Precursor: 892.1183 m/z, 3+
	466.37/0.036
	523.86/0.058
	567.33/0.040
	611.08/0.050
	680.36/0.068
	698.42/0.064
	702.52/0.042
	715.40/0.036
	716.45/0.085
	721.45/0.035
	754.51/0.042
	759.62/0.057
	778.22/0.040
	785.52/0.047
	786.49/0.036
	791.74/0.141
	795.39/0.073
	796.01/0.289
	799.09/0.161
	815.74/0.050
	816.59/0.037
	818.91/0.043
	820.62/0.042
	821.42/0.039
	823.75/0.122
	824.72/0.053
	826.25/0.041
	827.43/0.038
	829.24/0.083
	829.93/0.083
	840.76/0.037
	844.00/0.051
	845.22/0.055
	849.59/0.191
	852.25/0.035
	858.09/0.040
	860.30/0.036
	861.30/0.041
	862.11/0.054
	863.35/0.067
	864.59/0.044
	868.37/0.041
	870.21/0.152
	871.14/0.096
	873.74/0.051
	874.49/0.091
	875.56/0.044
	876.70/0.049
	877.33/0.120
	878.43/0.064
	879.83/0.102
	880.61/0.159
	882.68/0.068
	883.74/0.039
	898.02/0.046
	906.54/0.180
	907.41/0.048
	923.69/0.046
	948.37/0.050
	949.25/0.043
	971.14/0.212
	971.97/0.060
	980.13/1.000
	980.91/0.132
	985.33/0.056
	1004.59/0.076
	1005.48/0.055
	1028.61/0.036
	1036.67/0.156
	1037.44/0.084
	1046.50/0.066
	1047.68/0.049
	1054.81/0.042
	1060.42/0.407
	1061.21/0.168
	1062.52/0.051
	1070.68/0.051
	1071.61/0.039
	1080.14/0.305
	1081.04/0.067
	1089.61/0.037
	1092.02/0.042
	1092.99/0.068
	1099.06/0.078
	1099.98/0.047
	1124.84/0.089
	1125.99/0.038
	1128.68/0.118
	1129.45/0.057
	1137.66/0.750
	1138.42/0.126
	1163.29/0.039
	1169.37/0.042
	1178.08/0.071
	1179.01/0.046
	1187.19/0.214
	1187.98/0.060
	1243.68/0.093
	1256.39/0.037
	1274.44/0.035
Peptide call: STLVDSLFNTNFDSSPAPHTLPSVK [confident, 99%]
Mass error: +1.7 ppm; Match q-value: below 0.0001; Protein match: Septin (BEMITA_LOCUS6356, A0A9P0A669); Organism: Bemisia tabaci; Observed mass: 2673.333 Da
What each peak is: 716.45 [b7], 791.74 [y22^3], 799.09 [y15^2], 849.59 [y16^2], 906.54 [y17^2], 971.14 [y18-H2O^2], 980.13 [y18^2], 1036.67 [y19^2], 1046.50 [y10], 1047.68 [y10 isotope], 1060.42 [b10-H2O], 1080.14 [y20^2], 1128.68 [y21-H2O^2], 1137.66 [y21^2], 1187.19 [y22^2], 1243.68 [y23^2]

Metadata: Sample organism: Bemisia tabaci. Experimental condition: material: whole adult insects; medium: cotton seedlings. The peptides result from digestion with trypsin. Run on LTQ Orbitrap Velos. Expect fragment mass errors of up to 0.5 m/z.